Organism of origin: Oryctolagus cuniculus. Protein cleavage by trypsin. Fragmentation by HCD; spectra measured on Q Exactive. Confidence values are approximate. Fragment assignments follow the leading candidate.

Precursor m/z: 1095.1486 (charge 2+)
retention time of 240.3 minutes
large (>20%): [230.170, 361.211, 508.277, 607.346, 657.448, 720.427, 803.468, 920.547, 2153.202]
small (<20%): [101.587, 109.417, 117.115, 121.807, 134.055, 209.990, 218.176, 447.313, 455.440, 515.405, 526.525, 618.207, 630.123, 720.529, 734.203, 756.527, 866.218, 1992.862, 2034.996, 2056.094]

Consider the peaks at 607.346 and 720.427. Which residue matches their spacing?
The interval measures 113.081 and matches leucine or isoleucine (L/I), residue mass 113.084.

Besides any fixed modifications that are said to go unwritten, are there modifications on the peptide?
Yes, list a TMT 6/10/11-plex tag on the N-terminus and a TMT 6/10/11-plex tag on K16.

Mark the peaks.
230.170 intact tag, 361.211 b1, 447.313 y2, 508.277 b2, 607.346 b3, 657.448 y4, 720.427 b4, 756.527 y5, 803.468 b5-H2O, 920.547 b6

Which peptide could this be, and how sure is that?
  (tmt)-MFVLTVAAENQVPLAK(tmt) (confident, 99%)

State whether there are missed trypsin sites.
There are none.

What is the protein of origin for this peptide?
Cadherin-2 (CDH2, B7NZB4), residues 437 to 452.

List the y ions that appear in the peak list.
y2, y4 and y5.

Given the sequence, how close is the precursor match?
The error is +6.0 ppm relative to the theoretical m/z of 1095.1420.